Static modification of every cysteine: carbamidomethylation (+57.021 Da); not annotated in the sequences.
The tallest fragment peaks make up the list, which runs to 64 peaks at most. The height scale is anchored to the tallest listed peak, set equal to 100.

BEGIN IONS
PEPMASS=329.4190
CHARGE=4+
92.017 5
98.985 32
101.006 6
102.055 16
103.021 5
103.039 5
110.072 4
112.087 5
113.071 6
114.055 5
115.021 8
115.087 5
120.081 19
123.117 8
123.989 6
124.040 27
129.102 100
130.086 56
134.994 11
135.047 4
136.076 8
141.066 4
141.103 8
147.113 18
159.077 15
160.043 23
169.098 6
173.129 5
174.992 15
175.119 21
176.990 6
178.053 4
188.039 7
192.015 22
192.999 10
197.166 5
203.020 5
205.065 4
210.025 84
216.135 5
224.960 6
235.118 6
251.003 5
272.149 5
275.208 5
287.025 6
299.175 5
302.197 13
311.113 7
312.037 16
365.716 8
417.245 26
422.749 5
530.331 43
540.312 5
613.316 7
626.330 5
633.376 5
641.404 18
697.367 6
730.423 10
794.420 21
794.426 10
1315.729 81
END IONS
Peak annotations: 120.081 -> immonium F, 129.102 -> y1-H2O, 130.086 -> y1-NH3, 141.066 -> b2-CH4SO, 147.113 -> y1, 205.065 -> b2, 275.208 -> y2, 626.330 -> y5, 697.367 -> y6, 730.423 -> y7-CH4SO, 794.420 -> y7
Peptide matches:
* GM[+15.9949]TSKPAGFM[+15.9949]KK, 0.90
Modified residues: oxidation on M2 and oxidation on M10
Precursor mass error: -0.2 ppm
Share of listed intensity explained: 27%
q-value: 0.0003
Protein match: Small ribosomal subunit protein uS19 (RPS15, Q01855)
Location: 48-59
Protein's organism: Saccharomyces cerevisiae

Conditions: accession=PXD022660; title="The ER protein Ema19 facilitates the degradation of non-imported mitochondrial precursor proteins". Species in the dataset: Chlamydomonas reinhardtii and Saccharomyces cerevisiae. Protease for the digest: trypsin. Instrument: Q Exactive HF. These are deconvoluted peaks, so an ion of higher charge, the precursor included, can appear at its 1+ m/z.